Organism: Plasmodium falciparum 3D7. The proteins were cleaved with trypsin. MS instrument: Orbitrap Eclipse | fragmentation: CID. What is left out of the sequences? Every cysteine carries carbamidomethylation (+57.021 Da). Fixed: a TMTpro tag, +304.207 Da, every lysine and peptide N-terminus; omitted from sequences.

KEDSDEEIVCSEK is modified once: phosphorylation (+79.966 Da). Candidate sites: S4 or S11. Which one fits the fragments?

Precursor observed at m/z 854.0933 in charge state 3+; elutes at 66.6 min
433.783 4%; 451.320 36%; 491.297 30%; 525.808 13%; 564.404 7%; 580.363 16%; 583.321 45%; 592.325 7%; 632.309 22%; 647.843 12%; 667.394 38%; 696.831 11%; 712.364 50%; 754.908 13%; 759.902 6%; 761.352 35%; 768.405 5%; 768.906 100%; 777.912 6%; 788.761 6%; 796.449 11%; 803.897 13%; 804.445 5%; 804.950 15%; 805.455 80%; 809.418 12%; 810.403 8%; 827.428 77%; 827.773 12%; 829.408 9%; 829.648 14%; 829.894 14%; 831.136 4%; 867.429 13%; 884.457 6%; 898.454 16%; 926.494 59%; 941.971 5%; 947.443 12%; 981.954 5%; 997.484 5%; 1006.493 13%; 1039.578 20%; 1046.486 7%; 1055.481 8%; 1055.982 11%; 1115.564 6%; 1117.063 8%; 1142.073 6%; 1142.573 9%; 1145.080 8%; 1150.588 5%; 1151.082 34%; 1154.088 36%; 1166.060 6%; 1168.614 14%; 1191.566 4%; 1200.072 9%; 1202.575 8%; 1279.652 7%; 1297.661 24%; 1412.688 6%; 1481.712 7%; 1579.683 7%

KEDS(ph)DEEIVCSEK, with S4 as the site. A fit to y3 at 667.394, y4 at 827.428 and y5 at 926.494 is obtained with S4 and not with S11.

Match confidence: 0.99
Peaks accounted for:
* 451.320 = y1
* 580.363 = y2
* 667.394 = y3
* 827.428 = y4
* 926.494 = y5
* 1039.578 = y6
* 1168.614 = y7
* 1297.661 = y8
* 1412.688 = y9
* 1579.683 = y10
* 433.783 = b2++
* 491.297 = b3++
* 632.309 = b5++
* 696.831 = b6++
* 761.352 = b7++
* 867.429 = b9++
* 947.443 = b10++
* 1055.481 = b12++
* 809.418 = y4-H2O
* 810.403 = y4-NH3
* 1279.652 = y8-H2O
* 1481.712 = y10-H3PO4
* 525.808 = b4-H3PO4++
* 583.321 = b5-H3PO4++
* 647.843 = b6-H3PO4++
* 712.364 = b7-H3PO4++
* 768.906 = b8-H3PO4++
* 898.454 = b10-H3PO4++
* 941.971 = b11-H3PO4++
* 981.954 = b11-H2O++
* 1006.493 = b12-H3PO4++
* 1055.982 = b12++ 13C